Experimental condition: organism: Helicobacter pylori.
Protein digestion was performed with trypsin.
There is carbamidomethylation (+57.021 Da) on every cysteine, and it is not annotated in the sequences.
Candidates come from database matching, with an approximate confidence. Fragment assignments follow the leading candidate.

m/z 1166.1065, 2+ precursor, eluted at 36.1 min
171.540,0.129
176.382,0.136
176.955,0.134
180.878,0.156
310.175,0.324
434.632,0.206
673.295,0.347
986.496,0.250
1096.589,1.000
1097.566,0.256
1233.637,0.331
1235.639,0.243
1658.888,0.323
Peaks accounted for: 310.18 (y2); 1096.59 (y9); 1233.64 (y10); 1658.89 (y14); 673.30 (b6); 1235.64 (b11)
Sequences that fit:
  DSVLEELQALHPNMLFALYK	60%